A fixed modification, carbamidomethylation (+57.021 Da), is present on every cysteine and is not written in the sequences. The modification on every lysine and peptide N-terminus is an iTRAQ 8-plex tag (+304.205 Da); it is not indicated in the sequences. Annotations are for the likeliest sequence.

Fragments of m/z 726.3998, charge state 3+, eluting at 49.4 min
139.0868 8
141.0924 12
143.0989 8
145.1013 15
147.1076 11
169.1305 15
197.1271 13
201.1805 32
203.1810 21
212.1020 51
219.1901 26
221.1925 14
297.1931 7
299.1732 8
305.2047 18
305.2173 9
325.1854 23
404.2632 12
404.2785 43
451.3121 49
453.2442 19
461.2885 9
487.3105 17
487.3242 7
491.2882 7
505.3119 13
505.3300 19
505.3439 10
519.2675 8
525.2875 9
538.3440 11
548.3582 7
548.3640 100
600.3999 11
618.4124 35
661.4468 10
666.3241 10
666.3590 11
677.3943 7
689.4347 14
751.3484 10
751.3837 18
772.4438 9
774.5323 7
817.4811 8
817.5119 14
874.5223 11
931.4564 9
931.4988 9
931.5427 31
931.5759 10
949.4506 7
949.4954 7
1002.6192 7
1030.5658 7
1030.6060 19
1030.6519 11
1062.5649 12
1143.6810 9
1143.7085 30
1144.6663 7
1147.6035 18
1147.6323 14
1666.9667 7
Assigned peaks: 451.3121: y1, 538.3440: y2, 772.4438: y4, 491.2882: b1, 751.3837: b3, 949.4506: b5, 1062.5649: b6, 931.4564: b5-H2O
Peptide: WMEPTIPVFSFSK (confidence 0.90)
Molecular formula: C90[13C]14H157N21[15N]2O25S
Precursor error: -3.5 ppm
Observed mass: 2176.178 Da
Order not fixed by the main ion series: M2-E3, P4-T5, P7-F9, S10-F11

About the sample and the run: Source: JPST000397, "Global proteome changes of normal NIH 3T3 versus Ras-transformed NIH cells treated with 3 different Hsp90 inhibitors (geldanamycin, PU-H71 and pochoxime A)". Taxon: Mus musculus. Conditions of this sample: material: cultured fibroblast cells; time: 24 h treatment; medium: DMEM with 10% fetal bovine serum; mixed in run: normal NIH-3T3 and Ras-transformed NIH-3T3 cells treated with vehicle (DMSO), geldanamycin, PU-H71 or pochoxime A. The digestion used trypsin. The measurements were made on TripleTOF 5600.